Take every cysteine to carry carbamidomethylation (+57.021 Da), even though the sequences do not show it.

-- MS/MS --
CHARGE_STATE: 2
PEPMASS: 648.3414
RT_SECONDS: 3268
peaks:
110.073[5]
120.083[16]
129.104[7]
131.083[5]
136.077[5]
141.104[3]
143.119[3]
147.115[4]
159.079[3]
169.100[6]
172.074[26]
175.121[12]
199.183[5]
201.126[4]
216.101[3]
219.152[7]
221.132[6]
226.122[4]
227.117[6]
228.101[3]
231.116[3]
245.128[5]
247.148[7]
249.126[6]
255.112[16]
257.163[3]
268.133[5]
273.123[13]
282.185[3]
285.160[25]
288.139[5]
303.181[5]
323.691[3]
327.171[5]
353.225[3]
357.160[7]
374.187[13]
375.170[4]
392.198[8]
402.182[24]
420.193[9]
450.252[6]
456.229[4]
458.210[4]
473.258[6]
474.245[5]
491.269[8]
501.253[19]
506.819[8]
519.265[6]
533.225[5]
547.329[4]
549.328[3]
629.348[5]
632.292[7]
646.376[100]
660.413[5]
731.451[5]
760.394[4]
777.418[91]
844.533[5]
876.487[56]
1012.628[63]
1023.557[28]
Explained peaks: {"175.121": "y1", "303.181": "y2", "450.252": "y3", "646.376": "y5", "777.418": "y6", "876.487": "y7", "1023.557": "y8", "172.074": "b3", "273.123": "b4", "420.193": "b5", "519.265": "b6", "629.348": "y5-NH3", "760.394": "y6-NH3", "255.112": "b4-H2O", "402.182": "b5-H2O", "501.253": "b6-H2O", "632.292": "b7-H2O", "245.128": "a4", "392.198": "a5", "491.269": "a6", "131.083": "internal GT-CO", "159.079": "internal GT", "216.101": "internal GGT", "219.152": "internal FV-CO", "221.132": "internal TF-CO", "231.116": "internal TF-H2O", "247.148": "internal FV", "249.126": "internal TF", "120.083": "Imm-F"}
Peptide candidates:
  GGGTFVMPVFQR (high, 99%)
Modified residues: none
Monoisotopic mass: 1294.6492 Da
Bonds covered: 8 of 11
Measured neutral mass: 1294.668 Da
Residues whose order the peaks leave open: P8-V9

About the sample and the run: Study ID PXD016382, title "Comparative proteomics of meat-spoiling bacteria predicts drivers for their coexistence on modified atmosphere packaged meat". Proteins were subjected to digestion with trypsin. Fragmentation: HCD; instrument: Q Exactive HF-X.